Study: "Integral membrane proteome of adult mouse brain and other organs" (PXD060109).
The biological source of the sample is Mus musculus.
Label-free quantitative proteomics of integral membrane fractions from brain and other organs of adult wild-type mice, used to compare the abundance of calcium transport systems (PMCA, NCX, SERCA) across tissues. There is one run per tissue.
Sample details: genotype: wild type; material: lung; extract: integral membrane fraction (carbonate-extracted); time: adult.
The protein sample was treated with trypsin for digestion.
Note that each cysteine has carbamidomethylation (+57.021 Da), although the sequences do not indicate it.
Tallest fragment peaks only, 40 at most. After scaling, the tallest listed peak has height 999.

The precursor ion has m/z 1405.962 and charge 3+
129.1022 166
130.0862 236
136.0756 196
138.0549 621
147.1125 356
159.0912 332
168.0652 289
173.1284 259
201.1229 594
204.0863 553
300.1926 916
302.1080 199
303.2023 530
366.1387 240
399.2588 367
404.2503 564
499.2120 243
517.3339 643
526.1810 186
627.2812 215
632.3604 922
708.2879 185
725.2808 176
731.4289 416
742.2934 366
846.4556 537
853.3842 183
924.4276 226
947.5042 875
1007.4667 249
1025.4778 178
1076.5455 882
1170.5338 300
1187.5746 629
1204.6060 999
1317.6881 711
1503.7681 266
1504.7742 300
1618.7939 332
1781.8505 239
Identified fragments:
ion	m/z
y1	147.1125
y3	303.2023
y4	404.2503
y5	517.3339
y6	632.3604
y7	731.4289
y8	846.4556
y9	947.5042
y10	1076.5455
y11	1204.6060
y12	1317.6881
y13	1503.7681
y14	1618.7939
y15	1781.8505
b2	201.1229
b3	300.1926
b4	399.2588
b8	924.4276
b9	1025.4778
y1-H2O	129.1022
y1-NH3	130.0862
y11-NH3	1187.5746
b9-H2O	1007.4667
b10-H2O	1170.5338
a2	173.1284
internal PTDNA	499.2120
internal FCM[Oxidation]A	526.1810
imm. Y	136.0756
imm. W	159.0912
y13 iso1	1504.7742
Suggested sequence: SLVVFCM[Oxidation]ATYGEGDPTDNAQDFYDWLQETDVDLTGVK
How sure: almost certain, 99%
Molecular formula: C185H271N43O66S2
Monoisotopic mass: 4214.8613 Da
Share of listed intensity explained: 82%
Protein match: NADPH--cytochrome P450 reductase (Por, P37040)
Protein positions: 131-167
Observed mass: 4214.864 Da